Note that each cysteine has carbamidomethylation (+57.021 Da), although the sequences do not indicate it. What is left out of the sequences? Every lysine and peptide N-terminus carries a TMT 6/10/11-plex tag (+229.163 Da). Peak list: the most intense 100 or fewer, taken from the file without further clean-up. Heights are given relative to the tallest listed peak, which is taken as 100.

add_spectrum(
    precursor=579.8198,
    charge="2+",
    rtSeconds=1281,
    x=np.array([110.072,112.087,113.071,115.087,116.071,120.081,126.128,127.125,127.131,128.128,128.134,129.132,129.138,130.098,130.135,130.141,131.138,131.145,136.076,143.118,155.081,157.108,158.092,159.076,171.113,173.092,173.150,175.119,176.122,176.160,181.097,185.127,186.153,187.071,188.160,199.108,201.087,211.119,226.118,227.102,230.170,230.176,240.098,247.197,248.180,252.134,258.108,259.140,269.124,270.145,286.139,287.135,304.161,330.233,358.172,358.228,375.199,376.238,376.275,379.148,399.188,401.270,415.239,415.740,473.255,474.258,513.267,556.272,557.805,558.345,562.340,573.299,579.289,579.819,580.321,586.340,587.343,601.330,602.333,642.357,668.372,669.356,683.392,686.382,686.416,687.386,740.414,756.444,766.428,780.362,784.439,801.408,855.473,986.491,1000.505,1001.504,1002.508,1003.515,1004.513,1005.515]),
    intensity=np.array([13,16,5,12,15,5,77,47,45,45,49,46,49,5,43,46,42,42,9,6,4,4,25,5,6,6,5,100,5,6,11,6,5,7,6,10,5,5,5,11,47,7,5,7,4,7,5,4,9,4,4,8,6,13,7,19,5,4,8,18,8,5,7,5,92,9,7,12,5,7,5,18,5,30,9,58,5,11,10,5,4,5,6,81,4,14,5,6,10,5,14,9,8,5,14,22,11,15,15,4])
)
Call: QDLPTAER
Probability correct: 99%
Close rivals: nothing close
Modifications: only the fixed ones; Monoisotopic mass: 1157.6243 Da; Precursor error: +0.6 ppm; Intensity explained: 77%; Backbone bonds with an ion: 7 of 7; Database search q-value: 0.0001; Organism: Homo sapiens; Neutral mass: 1157.625 Da; Residues the ladder does not order: none
Identified fragments: 175.12 y1, 304.16 y2, 375.20 y3, 573.30 y5, 686.38 y6, 801.41 y7, 358.23 b1, 473.26 b2, 586.34 b3, 683.39 b4, 784.44 b5, 855.47 b6, 157.11 y1-H2O, 158.09 y1-NH3, 287.14 y2-NH3, 358.17 y3-NH3, 556.27 y5-NH3, 668.37 y6-H2O, 669.36 y6-NH3, 766.43 b5-H2O, 330.23 a1, 558.35 a3, 756.44 a5, 579.82 precursor^2, 155.08 int. TA-H2O, 171.11 int. PT-CO, 173.09 int. TA, 181.10 int. PT-H2O, 199.11 int. PT, 201.09 int. AE, 252.13 int. PTA-H2O, 270.15 int. PTA, 399.19 int. PTAE, 112.09 R-NH3 immonium, 230.17 whole tag, 126.13 reporter, 127.13 reporter, 127.13 reporter, 128.13 reporter, 128.13 reporter, 129.13 reporter, 129.14 reporter, 130.14 reporter, 130.14 reporter, 131.14 reporter, 131.15 reporter, 176.12 y1 isotope, 474.26 b2 isotope, 580.32 precursor^2 isotope, 587.34 b3 isotope, 687.39 y6 isotope

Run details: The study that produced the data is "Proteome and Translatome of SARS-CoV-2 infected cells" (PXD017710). The analysed material came from Homo sapiens. Conditions of this sample: run type: fraction series; material: cells; fraction: 1. enzyme=trypsin. The measurements used Q Exactive HF as the mass spectrometer and HCD for fragmentation.